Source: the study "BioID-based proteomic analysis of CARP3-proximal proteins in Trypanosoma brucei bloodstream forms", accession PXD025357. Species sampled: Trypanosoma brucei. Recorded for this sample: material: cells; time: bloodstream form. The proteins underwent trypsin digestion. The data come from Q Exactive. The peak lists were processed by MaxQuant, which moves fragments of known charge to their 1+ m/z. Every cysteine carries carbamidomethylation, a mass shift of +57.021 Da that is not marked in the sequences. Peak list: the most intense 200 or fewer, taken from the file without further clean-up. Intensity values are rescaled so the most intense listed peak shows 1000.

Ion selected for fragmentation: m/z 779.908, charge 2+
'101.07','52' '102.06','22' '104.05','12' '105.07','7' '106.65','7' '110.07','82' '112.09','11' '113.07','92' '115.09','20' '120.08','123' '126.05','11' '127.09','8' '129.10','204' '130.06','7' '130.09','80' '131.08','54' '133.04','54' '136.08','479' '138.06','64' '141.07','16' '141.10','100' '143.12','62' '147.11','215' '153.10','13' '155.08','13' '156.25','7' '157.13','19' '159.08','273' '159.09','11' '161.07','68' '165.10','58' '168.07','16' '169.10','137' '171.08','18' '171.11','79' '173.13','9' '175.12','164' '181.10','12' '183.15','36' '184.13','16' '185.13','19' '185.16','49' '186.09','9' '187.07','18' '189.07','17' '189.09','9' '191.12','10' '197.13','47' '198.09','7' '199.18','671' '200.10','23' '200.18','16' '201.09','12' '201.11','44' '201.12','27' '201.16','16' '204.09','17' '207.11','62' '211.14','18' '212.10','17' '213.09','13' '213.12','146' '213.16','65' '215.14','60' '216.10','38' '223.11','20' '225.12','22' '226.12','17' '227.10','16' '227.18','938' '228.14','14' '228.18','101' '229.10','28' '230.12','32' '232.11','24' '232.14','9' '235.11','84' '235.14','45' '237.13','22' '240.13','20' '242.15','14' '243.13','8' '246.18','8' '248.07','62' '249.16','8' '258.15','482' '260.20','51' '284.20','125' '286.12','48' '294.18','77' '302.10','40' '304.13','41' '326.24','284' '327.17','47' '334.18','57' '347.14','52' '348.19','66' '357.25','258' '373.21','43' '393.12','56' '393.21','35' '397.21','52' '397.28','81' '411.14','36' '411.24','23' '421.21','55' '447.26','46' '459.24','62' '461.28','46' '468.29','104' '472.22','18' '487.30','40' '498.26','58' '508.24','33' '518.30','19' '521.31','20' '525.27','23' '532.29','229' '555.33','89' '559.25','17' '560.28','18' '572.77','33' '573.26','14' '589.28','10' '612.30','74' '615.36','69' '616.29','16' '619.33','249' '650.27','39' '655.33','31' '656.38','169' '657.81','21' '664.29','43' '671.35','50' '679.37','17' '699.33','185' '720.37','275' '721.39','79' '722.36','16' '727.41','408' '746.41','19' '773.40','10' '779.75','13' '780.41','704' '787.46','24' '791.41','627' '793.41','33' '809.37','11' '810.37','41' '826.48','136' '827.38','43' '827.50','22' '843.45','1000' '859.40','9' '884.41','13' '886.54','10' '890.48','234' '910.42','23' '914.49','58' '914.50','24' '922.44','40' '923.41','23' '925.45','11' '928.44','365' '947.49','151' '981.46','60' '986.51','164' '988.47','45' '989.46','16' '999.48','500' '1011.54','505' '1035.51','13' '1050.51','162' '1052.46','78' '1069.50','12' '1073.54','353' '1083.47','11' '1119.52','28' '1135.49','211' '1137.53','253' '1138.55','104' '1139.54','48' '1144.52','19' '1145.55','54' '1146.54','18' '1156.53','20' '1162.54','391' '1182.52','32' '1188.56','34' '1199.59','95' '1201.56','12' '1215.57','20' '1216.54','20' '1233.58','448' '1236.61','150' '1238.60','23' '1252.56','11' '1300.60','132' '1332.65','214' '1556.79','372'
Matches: {"ILVAYATQSNTSYK": 0.99}
Bond coverage: 10 of 13; From protein: tRNA 4-demethylwyosine synthase (AdoMet-dependent) (Tb07.21H15.230, Q57XT3); Residues: 98-111; Neutral mass: 1557.801 Da; Stretches of unproven order: T7-Q8, S12-Y13
Assignments:
- 101.07: imm Q
- 129.10: y1-H2O+
- 130.09: y1-NH3+
- 136.08: imm Y
- 147.11: y1+
- 199.18: a2+
- 200.18: a2+ iso1
- 227.18: b2+
- 228.18: b2+ iso1
- 284.20: internal LVA
- 326.24: b3+
- 334.18: internal VAY
- 397.21: y3+
- 397.28: b4+
- 447.26: internal LVAY
- 498.26: y4+
- 572.77: y10-H2O++
- 573.26: y10-NH3++
- 612.30: y5+
- 699.33: y6+
- 809.37: y7-H2O+
- 810.37: y7-NH3+
- 910.42: y8-H2O+
- 928.44: y8+
- 999.48: y9+
- 1144.52: y10-H2O+
- 1162.54: y10+
- 1215.57: y11-H2O+
- 1216.54: y11-NH3+
- 1233.58: y11+
- 1332.65: y12+